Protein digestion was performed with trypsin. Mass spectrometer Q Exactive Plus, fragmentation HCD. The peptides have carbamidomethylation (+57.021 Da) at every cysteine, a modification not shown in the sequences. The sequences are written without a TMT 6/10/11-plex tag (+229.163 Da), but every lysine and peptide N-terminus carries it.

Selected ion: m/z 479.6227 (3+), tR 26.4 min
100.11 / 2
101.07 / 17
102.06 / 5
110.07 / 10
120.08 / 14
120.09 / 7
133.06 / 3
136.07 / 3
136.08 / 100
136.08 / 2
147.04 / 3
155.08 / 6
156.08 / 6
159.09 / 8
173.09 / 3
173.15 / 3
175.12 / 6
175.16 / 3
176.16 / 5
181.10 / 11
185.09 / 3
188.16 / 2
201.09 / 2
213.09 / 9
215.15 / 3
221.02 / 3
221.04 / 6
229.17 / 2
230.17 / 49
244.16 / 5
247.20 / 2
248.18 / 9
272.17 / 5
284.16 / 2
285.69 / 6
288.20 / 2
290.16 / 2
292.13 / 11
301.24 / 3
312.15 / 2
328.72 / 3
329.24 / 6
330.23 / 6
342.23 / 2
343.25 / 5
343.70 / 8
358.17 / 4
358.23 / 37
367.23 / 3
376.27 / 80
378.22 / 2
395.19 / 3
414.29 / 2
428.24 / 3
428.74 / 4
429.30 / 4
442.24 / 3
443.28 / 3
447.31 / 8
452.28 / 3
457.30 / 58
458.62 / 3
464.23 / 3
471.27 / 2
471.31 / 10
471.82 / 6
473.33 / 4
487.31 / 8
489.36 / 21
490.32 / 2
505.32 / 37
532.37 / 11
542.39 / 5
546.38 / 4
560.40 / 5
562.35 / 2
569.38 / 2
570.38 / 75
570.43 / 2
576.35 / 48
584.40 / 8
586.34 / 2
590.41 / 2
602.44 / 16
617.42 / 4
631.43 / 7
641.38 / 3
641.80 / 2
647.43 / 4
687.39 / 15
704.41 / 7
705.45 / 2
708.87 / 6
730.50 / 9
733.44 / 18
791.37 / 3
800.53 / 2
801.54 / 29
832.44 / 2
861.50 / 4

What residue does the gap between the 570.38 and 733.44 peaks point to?
The two peaks differ by 163.06; this matches tyrosine (Y), residue mass 163.06.

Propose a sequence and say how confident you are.
QVLYQAEK
P(correct): 99%

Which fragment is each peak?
{"101.07": "immonium Q", "102.06": "immonium E", "136.08": "immonium Y", "173.09": "int. AE-CO", "201.09": "int. AE", "230.17": "whole tag", "244.16": "y2-H2O 2+", "292.13": "int. YQ", "330.23": "a1", "343.70": "y4-H2O 2+", "358.23": "b1", "376.27": "y1", "429.30": "a2", "457.30": "b2", "487.31": "y2-H2O", "505.32": "y2", "542.39": "a3", "570.38": "b3", "576.35": "y3", "687.39": "y4-NH3", "704.41": "y4", "705.45": "a4", "733.44": "b4", "861.50": "b5"}

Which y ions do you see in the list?
y1, y2, y3 and y4.